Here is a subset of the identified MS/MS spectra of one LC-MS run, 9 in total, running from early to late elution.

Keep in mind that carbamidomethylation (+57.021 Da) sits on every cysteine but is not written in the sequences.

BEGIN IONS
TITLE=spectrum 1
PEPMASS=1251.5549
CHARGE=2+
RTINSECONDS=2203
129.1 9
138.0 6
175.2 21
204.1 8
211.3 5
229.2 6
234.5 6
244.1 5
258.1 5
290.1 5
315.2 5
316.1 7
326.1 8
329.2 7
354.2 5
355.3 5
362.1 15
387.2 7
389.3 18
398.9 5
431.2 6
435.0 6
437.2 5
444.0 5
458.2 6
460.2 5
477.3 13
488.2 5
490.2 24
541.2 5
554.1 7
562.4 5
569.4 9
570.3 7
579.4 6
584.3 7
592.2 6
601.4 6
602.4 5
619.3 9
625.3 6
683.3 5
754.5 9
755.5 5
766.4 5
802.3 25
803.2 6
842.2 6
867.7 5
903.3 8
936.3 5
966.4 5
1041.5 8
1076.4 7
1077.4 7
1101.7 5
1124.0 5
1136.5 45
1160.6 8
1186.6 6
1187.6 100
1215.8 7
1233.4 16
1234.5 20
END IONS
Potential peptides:
1. AVTDTHEN(deam)GDLGTASETPLDDGASK	probable, 90%
Monoisotopic mass: 2501.1042 Da
Error: -3.6 ppm
Cleavages seen: 10 of 24
Protein match: Golgi-associated PDZ and coiled-coil motif-containing protein (GOPC, Q9HD26)
Assignments: {"b11-H2O+": 1136.5, "y8+": 802.3, "y4+": 362.1, "y5+": 477.3, "b7+": 754.5, "y1-H2O+": 129.1, "y9+": 903.3, "b10+": 1041.5, "b4+": 387.2, "y8+ 13C": 803.2, "y6+": 592.2, "b6+": 625.3, "a3+": 244.1, "b5+": 488.2, "b7+ 13C": 755.5}

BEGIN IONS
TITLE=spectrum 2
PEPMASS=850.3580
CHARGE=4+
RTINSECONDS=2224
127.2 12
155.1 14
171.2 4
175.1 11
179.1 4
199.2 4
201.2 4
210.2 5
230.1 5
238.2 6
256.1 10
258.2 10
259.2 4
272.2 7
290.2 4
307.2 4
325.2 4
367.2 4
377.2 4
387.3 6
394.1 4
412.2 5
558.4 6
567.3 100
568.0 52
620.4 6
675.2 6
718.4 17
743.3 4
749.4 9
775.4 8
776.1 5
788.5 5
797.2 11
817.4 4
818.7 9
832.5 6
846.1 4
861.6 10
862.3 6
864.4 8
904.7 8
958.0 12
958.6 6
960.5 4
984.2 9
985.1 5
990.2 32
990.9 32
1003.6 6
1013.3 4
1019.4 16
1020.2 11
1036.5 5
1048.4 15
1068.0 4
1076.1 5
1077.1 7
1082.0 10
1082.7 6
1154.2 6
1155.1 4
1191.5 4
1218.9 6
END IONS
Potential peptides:
1. GPTSSPCEEEGDEGEEDRTSDLRDEASSVTR isolated at M+1	secure, 99%
Monoisotopic mass: 3396.4132 Da
Cleavages seen: 15 of 30
Protein match: Zinc finger CCCH domain-containing protein 18 (ZC3H18, Q86VM9)
Assignments: {"y10++": 567.3, "y26+++": 990.2, "y27+++": 1019.4, "y28+++": 1048.4, "b2+": 155.1, "y25+++": 958.0, "a2+": 127.2, "y1+": 175.1, "y14++": 797.2, "y2-H2O+": 258.2, "b3+": 256.1, "y23+++": 861.6, "y29+++": 1082.0, "y22+++": 818.7, "y7+": 749.4, "y21+++": 775.4, "y24+++": 904.7, "y8+": 864.4, "y6+": 620.4, "b3-H2O+": 238.2, "b5-H2O+": 412.2, "b4-H2O+": 325.2}

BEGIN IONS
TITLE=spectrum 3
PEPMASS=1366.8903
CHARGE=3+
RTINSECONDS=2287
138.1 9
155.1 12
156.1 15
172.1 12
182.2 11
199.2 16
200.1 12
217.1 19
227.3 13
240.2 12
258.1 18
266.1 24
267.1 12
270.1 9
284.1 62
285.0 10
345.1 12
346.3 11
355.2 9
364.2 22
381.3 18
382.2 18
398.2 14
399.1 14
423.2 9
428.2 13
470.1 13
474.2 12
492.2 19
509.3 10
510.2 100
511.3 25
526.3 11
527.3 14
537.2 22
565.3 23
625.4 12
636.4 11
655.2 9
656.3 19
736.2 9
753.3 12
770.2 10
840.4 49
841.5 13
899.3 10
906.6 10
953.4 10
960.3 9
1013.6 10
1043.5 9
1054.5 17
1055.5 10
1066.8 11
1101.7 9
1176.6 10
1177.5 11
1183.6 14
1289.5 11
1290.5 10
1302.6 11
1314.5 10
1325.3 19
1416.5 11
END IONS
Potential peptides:
1. QASEQENEDSMAEAPESNHPEDQETMETISQDPEHK isolated at M+1	probable, 85%
Monoisotopic mass: 4096.6658 Da
Cleavages seen: 11 of 35
Protein match: tRNA (adenine(58)-N(1))-methyltransferase non-catalytic subunit TRM6 (TRMT6, Q9UJA5)
Assignments: {"y4+": 510.2, "y2+": 284.1, "y7+": 840.4, "y4+ 13C": 511.3, "y2-H2O+": 266.1, "y23++": 1325.3, "y4-H2O+": 492.2, "y9+": 1054.5, "b4-H2O+": 398.2, "y10+": 1183.6, "y7+ 13C": 841.5, "a2+": 172.1, "y6+": 753.3, "y5+ or b11++": 625.4, "b5-H2O+": 526.3, "y22++": 1289.5, "b2-H2O+": 182.2, "y8+": 953.4, "y11+": 1314.5, "y9+ 13C": 1055.5, "b8-NH3+": 899.3, "y20++": 1176.6, "b3-NH3+": 270.1, "b6-H2O+": 655.2}

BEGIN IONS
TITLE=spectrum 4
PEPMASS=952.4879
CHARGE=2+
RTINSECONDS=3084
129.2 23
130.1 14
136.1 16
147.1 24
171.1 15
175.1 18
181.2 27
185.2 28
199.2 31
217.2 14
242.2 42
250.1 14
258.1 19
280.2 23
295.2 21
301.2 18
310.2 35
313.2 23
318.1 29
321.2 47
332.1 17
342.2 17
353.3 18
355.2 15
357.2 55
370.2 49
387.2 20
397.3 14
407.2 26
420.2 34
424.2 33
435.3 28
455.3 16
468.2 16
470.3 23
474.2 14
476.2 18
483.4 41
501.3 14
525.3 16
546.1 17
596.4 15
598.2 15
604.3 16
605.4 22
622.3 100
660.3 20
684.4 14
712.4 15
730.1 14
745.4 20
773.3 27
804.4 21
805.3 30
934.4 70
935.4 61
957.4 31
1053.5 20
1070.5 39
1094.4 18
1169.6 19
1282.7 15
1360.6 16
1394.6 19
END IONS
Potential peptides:
1. VLPTVHYNMGGIPTNYK	secure, 99%
Monoisotopic mass: 1902.9662 Da
Error: -2.6 ppm
Cleavages seen: 6 of 16
Protein match: Succinate dehydrogenase [ubiquinone] flavoprotein subunit, mitochondrial (SDHA, P31040)
Assignments: {"y5+": 622.3, "b3+ or y2+": 310.2, "y3+": 424.2, "a2+": 185.2, "y3-NH3+": 407.2, "y1+": 147.1, "y12+": 1394.6, "b11+": 1169.6, "y10+ or b10-H2O+": 1094.4, "y5-H2O+": 604.3, "immonium Y": 136.1, "y4+": 525.3, "b12+": 1282.7}

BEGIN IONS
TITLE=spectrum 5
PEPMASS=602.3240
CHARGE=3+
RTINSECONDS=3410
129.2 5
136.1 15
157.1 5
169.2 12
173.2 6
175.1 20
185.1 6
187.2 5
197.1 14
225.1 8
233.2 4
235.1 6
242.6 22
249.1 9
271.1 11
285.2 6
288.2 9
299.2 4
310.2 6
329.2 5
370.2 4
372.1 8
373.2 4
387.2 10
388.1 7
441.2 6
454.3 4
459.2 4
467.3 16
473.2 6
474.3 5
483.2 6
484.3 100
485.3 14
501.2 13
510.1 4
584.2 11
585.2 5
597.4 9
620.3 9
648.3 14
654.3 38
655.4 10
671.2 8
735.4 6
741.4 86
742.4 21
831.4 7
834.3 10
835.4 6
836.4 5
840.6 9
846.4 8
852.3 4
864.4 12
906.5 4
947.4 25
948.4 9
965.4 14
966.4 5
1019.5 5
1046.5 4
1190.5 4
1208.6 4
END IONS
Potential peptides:
1. IYSHFSETVSGLPVIR	secure, 99%
Monoisotopic mass: 1803.9519 Da
Error: -1.0 ppm
Cleavages seen: 12 of 15
Protein match: ATP-binding cassette sub-family C member 2 (ABCC2, Q92887)
Assignments: {"y4+": 484.3, "y7+": 741.4, "y6+": 654.3, "b8-H2O+": 947.4, "y4++": 242.6, "y7+ 13C": 742.4, "y1+": 175.1, "y4-NH3+": 467.3, "immonium Y": 136.1, "b5+": 648.3, "b8+": 965.4, "y4+ 13C": 485.3, "b4+": 501.2, "b7+": 864.4, "y2-NH3+": 271.1, "y6+ 13C": 655.4, "y3+": 387.2, "a5+": 620.3, "y5+": 597.4, "y2+": 288.2, "b8-H2O+ 13C": 948.4, "a2+": 249.1, "y8+": 840.6, "a4+": 473.2, "b6+": 735.4, "y1-H2O+": 157.1, "b8+ 13C": 966.4, "y5++": 299.2, "b11-H2O+": 1190.5, "y3-NH3+": 370.2, "b11+": 1208.6, "b9-H2O+": 1046.5}

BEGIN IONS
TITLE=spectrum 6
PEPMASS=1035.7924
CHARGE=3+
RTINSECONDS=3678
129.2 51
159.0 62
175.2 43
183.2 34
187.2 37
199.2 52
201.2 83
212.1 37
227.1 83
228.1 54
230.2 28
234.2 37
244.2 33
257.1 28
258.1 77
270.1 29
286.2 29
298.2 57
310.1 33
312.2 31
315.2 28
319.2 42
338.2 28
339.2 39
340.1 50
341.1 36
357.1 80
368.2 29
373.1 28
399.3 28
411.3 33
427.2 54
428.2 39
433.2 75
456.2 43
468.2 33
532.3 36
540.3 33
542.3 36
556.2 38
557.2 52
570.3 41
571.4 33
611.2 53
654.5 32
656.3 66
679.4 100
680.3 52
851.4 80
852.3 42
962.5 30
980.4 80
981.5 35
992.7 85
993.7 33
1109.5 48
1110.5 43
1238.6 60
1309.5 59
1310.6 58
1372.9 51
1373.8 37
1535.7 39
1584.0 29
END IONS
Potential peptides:
1. AEVQEVVWGEGAGAGEPEAEEEGDFVNSGR isolated at M+1	secure, 99%
Monoisotopic mass: 3103.3643 Da
Cleavages seen: 14 of 29
Protein match: Solute carrier family 12 member 9 (SLC12A9, Q9BXP2)
Assignments: {"y6+": 679.4, "b2+": 201.2, "y8+": 851.4, "y9+": 980.4, "y4+": 433.2, "b6+": 656.3, "immonium W": 159.0, "y11+": 1238.6, "y12+": 1309.5, "y12+ 13C": 1310.6, "b5+": 557.2, "y6+ 13C": 680.3, "y6++": 340.1, "y10+": 1109.5, "y1+": 175.2, "y3+": 319.2, "y8+ 13C": 852.3, "y14+": 1535.7, "y5+": 532.3, "y9+ 13C": 981.5, "b5-NH3+": 540.3, "b5-H2O++": 270.1}

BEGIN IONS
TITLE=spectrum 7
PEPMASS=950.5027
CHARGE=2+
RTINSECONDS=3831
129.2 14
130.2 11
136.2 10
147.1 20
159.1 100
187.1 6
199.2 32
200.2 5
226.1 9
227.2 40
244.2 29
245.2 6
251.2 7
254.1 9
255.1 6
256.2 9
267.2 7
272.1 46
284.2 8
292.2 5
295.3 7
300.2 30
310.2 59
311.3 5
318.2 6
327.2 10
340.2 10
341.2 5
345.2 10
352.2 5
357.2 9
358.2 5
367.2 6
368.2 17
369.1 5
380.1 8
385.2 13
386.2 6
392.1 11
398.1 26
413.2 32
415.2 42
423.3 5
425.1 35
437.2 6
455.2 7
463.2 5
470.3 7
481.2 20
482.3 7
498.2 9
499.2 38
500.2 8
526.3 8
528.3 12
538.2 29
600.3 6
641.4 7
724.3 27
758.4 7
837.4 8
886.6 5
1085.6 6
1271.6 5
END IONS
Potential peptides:
1. LLTGLMWAQQGTTPGTPK	secure, 99%
Monoisotopic mass: 1898.9924 Da
Error: -0.8 ppm
Cleavages seen: 11 of 17
Protein match: Mannosyl-oligosaccharide glucosidase (MOGS, Q13724)
Assignments: {"immonium W": 159.1, "b3-H2O+": 310.2, "b2+": 227.2, "y5+": 499.2, "a2+": 199.2, "a3+": 300.2, "y2+": 244.2, "y1+": 147.1, "y5-H2O+": 481.2, "b4-NH3+": 368.2, "y1-H2O+": 129.2, "b4+": 385.2, "y3-H2O+": 327.2, "y3+": 345.2, "a4+": 357.2, "b5+": 498.2, "y2-H2O+": 226.1, "y5+ 13C": 500.2, "y16++": 837.4, "y8+": 758.4, "a5+": 470.3, "y11+": 1085.6, "b4-H2O+": 367.2, "y6+": 600.3, "b4-NH3+ 13C": 369.1, "y12+": 1271.6}

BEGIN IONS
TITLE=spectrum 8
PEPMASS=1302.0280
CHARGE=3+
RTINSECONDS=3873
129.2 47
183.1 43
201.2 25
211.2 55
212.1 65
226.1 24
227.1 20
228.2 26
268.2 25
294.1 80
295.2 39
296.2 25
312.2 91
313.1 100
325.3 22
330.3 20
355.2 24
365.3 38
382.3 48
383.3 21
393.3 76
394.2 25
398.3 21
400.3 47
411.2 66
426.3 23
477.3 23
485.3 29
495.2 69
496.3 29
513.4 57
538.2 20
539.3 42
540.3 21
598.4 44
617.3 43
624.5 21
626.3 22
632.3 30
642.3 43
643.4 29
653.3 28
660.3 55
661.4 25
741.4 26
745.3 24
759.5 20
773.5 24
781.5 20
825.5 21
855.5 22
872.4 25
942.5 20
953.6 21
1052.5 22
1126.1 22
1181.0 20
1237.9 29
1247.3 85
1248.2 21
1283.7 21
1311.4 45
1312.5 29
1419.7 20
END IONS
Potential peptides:
1. IPNTSLFVPLTVKPQGPSADGDVGAELTRPLDKNEVK isolated at M+1	probable, 85%
Monoisotopic mass: 3902.0789 Da
Cleavages seen: 11 of 36
Protein match: ATP-dependent RNA helicase SUPV3L1, mitochondrial (SUPV3L1, Q8IYB8)
Assignments: {"y24++": 1247.3, "b5-H2O+": 495.2, "b5+": 513.4, "b2+": 211.2, "y1-H2O+": 129.2, "y25++": 1311.4, "a2+": 183.1, "y5+": 617.3, "b5-H2O+ 13C": 496.3, "a5+ or b9++": 485.3, "y2-H2O+": 228.2, "b8+": 872.4, "b7+": 773.5, "b4+": 426.3, "b6+": 626.3, "b8-NH3+": 855.5, "b3+": 325.3, "a4+": 398.3, "y8+": 942.5}

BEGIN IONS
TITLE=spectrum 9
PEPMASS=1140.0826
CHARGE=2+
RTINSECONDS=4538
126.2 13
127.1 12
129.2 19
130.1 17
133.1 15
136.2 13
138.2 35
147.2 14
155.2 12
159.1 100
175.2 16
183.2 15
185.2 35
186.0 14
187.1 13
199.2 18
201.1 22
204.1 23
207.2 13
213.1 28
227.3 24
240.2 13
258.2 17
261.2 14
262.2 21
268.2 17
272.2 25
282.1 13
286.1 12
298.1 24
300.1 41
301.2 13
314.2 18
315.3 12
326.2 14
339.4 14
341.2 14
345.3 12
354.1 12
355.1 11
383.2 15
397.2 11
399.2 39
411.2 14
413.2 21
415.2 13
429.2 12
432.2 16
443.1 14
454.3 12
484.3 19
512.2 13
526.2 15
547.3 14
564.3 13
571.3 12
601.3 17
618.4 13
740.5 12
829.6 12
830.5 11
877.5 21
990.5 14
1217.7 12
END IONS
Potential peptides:
1. VLWLLSFDDDKNTLADAVDK isolated at M+1	probable, 90%
Monoisotopic mass: 2277.1529 Da
Cleavages seen: 8 of 19
Protein match: Transformation/transcription domain-associated protein (TRRAP, Q9Y4A5)
Assignments: {"immonium W": 159.1, "b3+": 399.2, "a2+": 185.2, "b2+": 213.1, "y2+": 262.2, "a4+": 484.3, "y6-NH3+": 601.3, "y4+": 432.2, "y5+": 547.3, "y1+": 147.2, "y4-NH3+": 415.2, "y6+": 618.4, "b4+": 512.2}

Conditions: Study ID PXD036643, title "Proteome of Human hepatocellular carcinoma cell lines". This one is from Homo sapiens. Sample details: run type: fraction series; strain: HCCLM3; material: cultured cells; health: hepatocellular carcinoma; medium: DMEM with 10% fetal bovine serum; extract: whole-cell lysate tryptic peptides, high-pH reversed-phase fractionated; fraction: 1. The enzyme used for digestion was trypsin. Spectra from Q Exactive HF, fragmentation method HCD. Fragment masses are of low resolution, good to about 0.5 m/z.